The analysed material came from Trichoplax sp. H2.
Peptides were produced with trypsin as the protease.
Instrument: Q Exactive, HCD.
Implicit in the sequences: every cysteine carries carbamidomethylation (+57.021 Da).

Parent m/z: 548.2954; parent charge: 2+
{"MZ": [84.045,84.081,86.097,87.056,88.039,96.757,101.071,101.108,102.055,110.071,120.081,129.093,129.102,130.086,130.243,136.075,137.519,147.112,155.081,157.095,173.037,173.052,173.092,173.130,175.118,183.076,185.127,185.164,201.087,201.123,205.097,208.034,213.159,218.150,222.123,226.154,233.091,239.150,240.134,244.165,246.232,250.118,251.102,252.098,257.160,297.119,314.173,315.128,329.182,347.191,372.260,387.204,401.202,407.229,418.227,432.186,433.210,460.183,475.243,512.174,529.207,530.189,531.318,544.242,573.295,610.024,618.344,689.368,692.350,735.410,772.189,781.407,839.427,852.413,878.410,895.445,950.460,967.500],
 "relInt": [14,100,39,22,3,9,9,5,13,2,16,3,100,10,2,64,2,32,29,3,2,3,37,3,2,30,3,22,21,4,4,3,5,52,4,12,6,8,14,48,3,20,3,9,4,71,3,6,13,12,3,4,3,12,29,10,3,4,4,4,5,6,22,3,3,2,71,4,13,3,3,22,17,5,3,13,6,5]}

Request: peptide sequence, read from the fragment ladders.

The precursor ion at m/z 548.2954 carries charge 2+, so its neutral mass is 1094.576 Da.

The y-ion series, read from the C-terminus, with a start of 19.018 (water plus a proton):
y1 147.112: +128.094 = K
y2 244.165: +97.053 = P
y3 407.229: +163.064 = Y
y ion 692.350: +285.121 = a stretch that the mass alone does not identify
y ion 839.427: +147.077 = F
y ion 967.500: +128.073 = Q
Beyond the last y ion, up to the whole peptide (MH+): 128.08 = K

b series (read from the N-terminus; start 1.007, a proton):
b2 257.160: +256.153 = a gap that could be K + Q
b ion 689.368: +432.208 = a stretch that the mass alone does not identify
b ion 852.413: +163.045 = Y
Last b -> MH+ - H2O (whole peptide): 225.16 = a gap that could be K + P

Putting the steps together: KQF[285.121]YPK. This is not a full sequence.

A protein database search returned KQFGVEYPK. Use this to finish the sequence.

GVE accounts for the 285.121 gap (calc. 285.132).
Calculated mass 1094.576 Da; observed 1094.576 Da.

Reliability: secure, 99%
Fragment assignments: {"y1": 147.112, "y2": 244.165, "y3": 407.229, "y6": 692.350, "y7": 839.427, "y8": 967.500, "b2": 257.160, "b6": 689.368, "b7": 852.413, "b8²⁺": 475.243, "y1-H2O": 129.102, "y1-NH3": 130.086, "y2-H2O": 226.154, "y8-NH3": 950.460, "b2-H2O": 239.150, "b2-NH3": 240.134, "b3-NH3": 387.204, "b4-H2O²⁺": 222.123, "a1": 101.108, "FGVE internal": 433.210, "immonium E-H2O": 84.045, "immonium K-NH3": 84.081, "immonium Q": 101.071, "immonium E": 102.055, "immonium F": 120.081, "immonium Y": 136.075}
Likely co-fragmented peptide: EANYSLAEAK (2+, m/z 548.27): b2 201.087, y2 218.150, b3 315.128, y3 347.191, y4 418.227, y6 618.344, y7 781.407, y8 895.445